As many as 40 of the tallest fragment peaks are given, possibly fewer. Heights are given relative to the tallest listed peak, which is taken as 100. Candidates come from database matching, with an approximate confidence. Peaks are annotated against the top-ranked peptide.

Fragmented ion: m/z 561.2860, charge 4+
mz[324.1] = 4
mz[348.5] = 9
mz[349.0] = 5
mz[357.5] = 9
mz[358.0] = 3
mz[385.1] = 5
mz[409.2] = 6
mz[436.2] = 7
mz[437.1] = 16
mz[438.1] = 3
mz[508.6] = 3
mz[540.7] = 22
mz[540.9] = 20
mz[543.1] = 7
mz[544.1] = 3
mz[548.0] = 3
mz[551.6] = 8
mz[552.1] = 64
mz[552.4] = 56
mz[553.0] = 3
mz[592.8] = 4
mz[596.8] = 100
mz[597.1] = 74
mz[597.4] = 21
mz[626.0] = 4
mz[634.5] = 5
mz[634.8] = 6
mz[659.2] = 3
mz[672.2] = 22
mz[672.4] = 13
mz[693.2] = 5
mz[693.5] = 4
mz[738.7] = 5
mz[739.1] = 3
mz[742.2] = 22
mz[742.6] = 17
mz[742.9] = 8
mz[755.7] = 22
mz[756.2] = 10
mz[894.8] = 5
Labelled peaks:
y16^3: 597.1
b4-NH3: 437.1
y18^3 or y12-H2O^2: 672.4
y6^2: 357.5
b4-NH3 13C: 438.1
Call: QVLLPSKDVM(ox)QGTDEHVVCK
Confidence in the match: 0.65
Runners-up: none
Precursor neutral mass: 2241.115 Da

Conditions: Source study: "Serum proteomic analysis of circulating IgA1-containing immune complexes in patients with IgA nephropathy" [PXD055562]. The sample derives from Homo sapiens. The study asks which serum proteins travel with IgA1 in circulating immune complexes in IgA nephropathy. Serum IgA1 from patients and healthy controls was purified and separated by size exclusion chromatography into three molecular forms: immune complexes, polymeric IgA1 and monomeric IgA1. Each form was proteolytically digested and its proteome profiled by LC-MS. Digested with trypsin. MS/MS on LTQ Orbitrap Velos, fragmentation by CID. Fragment tolerance: 0.5 m/z.